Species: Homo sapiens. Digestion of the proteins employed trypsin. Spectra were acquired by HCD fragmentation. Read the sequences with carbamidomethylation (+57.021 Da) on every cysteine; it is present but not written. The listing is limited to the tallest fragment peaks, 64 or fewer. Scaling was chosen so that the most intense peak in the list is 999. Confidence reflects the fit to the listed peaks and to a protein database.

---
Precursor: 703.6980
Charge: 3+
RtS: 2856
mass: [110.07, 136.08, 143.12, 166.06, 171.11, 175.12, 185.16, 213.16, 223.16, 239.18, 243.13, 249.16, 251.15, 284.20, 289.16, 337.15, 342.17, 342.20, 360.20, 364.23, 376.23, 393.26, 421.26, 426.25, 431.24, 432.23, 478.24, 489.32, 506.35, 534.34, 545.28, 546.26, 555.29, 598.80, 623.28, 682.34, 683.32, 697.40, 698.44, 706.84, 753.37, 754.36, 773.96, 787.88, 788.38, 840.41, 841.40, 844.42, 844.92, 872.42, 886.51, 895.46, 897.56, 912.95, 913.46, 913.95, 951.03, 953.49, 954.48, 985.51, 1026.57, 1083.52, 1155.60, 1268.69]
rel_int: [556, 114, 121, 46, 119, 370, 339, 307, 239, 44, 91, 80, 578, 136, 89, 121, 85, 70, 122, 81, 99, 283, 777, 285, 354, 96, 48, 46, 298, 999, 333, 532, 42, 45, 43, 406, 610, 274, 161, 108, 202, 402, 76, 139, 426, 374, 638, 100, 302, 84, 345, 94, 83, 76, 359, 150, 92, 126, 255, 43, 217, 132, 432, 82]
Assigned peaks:
  175.12 y1+
  289.16 y2+
  360.20 y3+
  431.24 y4+
  546.26 y5+
  683.32 y6+
  342.17 y6++
  754.36 y7+
  841.40 y8+
  954.48 y9+
  1083.52 y10+
  598.80 y11++
  706.84 y13++
  788.38 y14++
  844.92 y15++
  171.11 b2+
  284.20 b3+
  421.26 b4+
  534.34 b5+
  697.40 b6+
  1026.57 b9+
  1155.60 b10+
  1268.69 b11+
  895.46 b8-H2O+
  143.12 a2+
  393.26 a4+
  506.35 a5+
  223.16 int(IH-CO)
  243.13 int(EL)
  251.15 int(IH)
  364.23 int(LIH)
  110.07 H immonium
  136.08 Y immonium
Peptide call: GLIHLYSELELSAHN(+0.98)AANR [0.99]
Modified residues: deamidation on N15
Chemical formula: C92H145N27O30
Error: +3.4 ppm
Explained intensity: 67%
From protein: Amyloid beta precursor protein binding family B member 1 (APBB1, O00213)
Protein's organism: Homo sapiens
Order not shown by the fragments: G1-L2, S7-E8